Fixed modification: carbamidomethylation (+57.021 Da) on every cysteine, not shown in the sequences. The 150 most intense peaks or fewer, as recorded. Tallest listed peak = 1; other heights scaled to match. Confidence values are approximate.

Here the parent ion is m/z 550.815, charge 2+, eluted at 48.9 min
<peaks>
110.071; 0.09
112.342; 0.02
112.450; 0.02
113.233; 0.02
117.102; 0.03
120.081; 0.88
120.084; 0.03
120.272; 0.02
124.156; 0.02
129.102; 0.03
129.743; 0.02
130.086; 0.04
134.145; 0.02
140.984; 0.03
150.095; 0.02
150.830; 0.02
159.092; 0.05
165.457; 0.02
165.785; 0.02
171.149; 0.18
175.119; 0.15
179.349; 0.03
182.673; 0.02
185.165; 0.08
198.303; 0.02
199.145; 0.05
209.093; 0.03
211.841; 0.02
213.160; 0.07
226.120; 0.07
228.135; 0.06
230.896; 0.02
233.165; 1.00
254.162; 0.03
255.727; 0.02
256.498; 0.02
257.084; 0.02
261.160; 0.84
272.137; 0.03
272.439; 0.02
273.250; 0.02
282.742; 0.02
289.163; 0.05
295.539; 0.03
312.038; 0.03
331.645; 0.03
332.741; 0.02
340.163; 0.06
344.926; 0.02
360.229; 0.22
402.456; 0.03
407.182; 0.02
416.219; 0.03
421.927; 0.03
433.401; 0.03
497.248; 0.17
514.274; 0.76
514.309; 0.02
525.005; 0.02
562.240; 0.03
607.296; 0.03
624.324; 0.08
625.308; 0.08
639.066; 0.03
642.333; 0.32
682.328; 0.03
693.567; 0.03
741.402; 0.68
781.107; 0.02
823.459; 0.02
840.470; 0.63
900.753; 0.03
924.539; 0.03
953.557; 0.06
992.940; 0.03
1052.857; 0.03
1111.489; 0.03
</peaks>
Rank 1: FLVVQPQNR (prob. 99%)
Mods: none
Formula: C50H81N15O13
Bonds covered: 7 of 8
Precursor neutral mass: 1099.615 Da
Annotation: 120.08 (imm F), 171.15 (internal-VV-28), 175.12 (y1), 185.17 (internal-LV-28), 199.15 (internal-VV), 213.16 (internal-LV), 226.12 (internal-QP), 228.14 (internal-VQ), 233.17 (a2), 261.16 (b2), 272.14 (y2-17), 289.16 (y2), 340.16 (internal-PQN), 360.23 (b3), 497.25 (y4-17), 514.27 (y4), 625.31 (y5-17), 642.33 (y5), 741.40 (y6), 840.47 (y7), 953.56 (y8)

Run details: The analysed material came from Homo sapiens. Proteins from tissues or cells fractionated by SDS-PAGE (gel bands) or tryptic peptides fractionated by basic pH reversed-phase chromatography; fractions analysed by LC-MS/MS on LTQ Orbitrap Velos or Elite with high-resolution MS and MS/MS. Sample conditions: clinical group: histologically normal; time: adult; material: heart; extract: basic reversed-phase peptide fractionation; method: basic reversed-phase fractionation, LTQ Orbitrap Elite; fraction: 02. Digestion of the proteins employed trypsin. Method used for fragmentation: HCD.